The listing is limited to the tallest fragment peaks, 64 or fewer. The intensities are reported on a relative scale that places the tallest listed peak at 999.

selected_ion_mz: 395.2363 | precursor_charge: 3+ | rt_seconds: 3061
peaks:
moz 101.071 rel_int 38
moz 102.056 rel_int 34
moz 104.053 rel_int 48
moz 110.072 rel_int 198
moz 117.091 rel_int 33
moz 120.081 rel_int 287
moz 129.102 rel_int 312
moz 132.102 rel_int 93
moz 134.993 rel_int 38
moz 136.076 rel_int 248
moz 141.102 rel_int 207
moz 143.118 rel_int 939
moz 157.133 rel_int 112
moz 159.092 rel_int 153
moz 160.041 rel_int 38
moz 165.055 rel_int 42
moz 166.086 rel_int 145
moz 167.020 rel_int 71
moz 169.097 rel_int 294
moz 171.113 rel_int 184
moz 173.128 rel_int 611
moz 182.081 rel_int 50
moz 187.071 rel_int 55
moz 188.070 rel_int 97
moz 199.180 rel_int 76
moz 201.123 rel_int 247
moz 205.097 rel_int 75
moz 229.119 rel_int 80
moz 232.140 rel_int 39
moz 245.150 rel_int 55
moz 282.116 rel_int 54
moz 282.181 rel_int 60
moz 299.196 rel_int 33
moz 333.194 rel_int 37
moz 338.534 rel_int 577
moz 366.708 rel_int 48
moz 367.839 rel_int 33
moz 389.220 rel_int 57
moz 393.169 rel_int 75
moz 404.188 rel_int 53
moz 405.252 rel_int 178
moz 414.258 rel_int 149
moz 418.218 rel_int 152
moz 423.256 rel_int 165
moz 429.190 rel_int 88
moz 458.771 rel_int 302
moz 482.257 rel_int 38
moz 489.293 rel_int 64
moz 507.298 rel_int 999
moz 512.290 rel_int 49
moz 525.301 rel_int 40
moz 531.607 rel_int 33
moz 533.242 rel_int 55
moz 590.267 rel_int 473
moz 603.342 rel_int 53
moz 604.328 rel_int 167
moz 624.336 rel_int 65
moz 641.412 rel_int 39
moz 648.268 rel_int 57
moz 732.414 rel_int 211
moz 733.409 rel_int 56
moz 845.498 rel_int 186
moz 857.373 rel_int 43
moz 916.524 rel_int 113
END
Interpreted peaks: {"205.10": "y_1 +W", "333.19": "y_2 +K", "489.29": "y_3 +R", "245.15": "y_3++", "732.41": "y_5 +KD", "366.71": "y_5++", "845.50": "y_6 +L", "423.26": "y_6++", "458.77": "y_7++ +A", "507.30": "y_8++ +P", "338.53": "y_8+++", "171.11": "b_2 +GL", "282.18": "b_6-NH3++", "143.12": "a_2", "525.30": "int. PALKD", "159.09": "immonium W"}
ID: GLPALKDRKW, confident, 99%
Modified residues: none; Elemental formula: C55H90N16O13; Calculated mass: 1182.6873 Da; Error: -0.2 ppm; Share of listed intensity explained: 42%; Bonds covered: 7 of 9; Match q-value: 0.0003; Order taken from the database: G1-L2, K6-D7

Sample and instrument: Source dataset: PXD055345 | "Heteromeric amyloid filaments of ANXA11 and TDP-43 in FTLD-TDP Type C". The biological material was derived from Homo sapiens. Sample conditions: material: prefrontal cortex, sarkosyl-insoluble filament extract; clinical group: FTLD-TDP type C; extract: sarkosyl-insoluble, chymotrypsin digest; fraction: 1. Protease: chymotrypsin. Fragmentation was carried out by HCD, with Q Exactive Plus as the instrument.